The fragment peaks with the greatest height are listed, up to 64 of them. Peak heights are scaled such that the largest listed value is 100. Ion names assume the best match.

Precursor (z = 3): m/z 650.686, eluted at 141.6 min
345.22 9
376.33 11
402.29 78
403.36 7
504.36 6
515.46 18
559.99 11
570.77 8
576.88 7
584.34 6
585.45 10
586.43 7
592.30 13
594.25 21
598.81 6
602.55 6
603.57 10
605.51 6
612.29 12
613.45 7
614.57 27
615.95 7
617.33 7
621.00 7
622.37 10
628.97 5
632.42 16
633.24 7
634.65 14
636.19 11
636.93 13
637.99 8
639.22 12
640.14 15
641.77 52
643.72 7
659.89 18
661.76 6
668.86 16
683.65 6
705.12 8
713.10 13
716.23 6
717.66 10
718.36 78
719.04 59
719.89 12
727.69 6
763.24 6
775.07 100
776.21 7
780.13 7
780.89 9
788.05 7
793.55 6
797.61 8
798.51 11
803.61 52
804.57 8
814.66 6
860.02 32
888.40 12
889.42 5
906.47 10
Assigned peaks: y3 +LGR (345.22), y4 +G (402.29), y5 +L (515.46), y6 +V (614.57), y7 +L (727.69), y8 +S (814.66), b5 (793.55), b6 +I (906.47), b9^2 +TES (612.29), b10^2 +L (668.86), b11^2 +V (718.36), b12^2 +L (775.07), b13^2 +G (803.61), b14^2 +L (860.02), b8-H2O^2 (559.99), b9-H2O^2 (603.57), y4 M+1 (403.36)
Proposed sequence: [TMT6plex]-SESMEITESLVLGLGR (0.99)
Monoisotopic mass: 1949.0342 Da | Matched intensity: 48% | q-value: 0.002 | Protein: Protein furry homolog-like (FRYL, O94915) | Protein positions: 927-942 | Species: Homo sapiens | Measured neutral mass: 1949.036 Da | Residues whose order the peaks leave open: S1-E5, T7-E8, G15-R16

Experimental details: Species: Homo sapiens. Proteolytic enzyme: trypsin. Data were collected with CID fragmentation on Orbitrap Fusion Lumos. Fragment masses are of low resolution, good to about 0.5 m/z.